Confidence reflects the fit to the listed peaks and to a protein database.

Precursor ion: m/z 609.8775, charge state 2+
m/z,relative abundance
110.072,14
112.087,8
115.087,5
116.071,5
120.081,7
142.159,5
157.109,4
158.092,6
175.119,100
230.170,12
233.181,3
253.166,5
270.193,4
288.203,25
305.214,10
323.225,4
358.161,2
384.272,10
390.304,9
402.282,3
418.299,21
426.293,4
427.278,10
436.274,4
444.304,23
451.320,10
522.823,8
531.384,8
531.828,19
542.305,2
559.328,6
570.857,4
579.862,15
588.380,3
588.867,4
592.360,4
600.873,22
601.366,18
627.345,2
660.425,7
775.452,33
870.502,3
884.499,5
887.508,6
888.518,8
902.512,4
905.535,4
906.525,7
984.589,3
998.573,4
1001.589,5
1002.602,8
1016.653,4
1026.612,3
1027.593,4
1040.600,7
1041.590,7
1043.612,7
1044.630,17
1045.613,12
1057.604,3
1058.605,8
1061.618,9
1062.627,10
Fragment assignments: 175.119 -> y1 +R; 444.304 -> y3 +LR; 559.328 -> y4 +D; 418.299 -> b1 +[TMTpro]-I; 531.384 -> b2 +I; 660.425 -> b3 +E; 775.452 -> b4 +D; 1044.630 -> b6 +LR; 522.823 -> b6²⁺; 157.109 -> y1-H2O; 158.092 -> y1-NH3; 426.293 -> y3-H2O; 427.278 -> y3-NH3; 542.305 -> y4-NH3; 390.304 -> a1; 600.873 -> precursor-H2O²⁺; 601.366 -> precursor-NH3²⁺; 270.193 -> int. LR; 358.161 -> int. IED; 112.087 -> R-NH3 immonium; 305.214 -> tag ion
Peptide: [TMTpro]-IIEDLRR
Confidence: toss-up
Also possible: [TMTpro]-LLEDLRR (toss-up); [TMTpro]-LELDRLR (long shot)
Observed mass: 1217.740 Da

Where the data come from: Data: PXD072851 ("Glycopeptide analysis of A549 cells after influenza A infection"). Conditions of this sample: organism: Homo sapiens; influenza A virus; strain: A549; material: cells; fraction: F13. Digest: trypsin. Frag. method: HCD.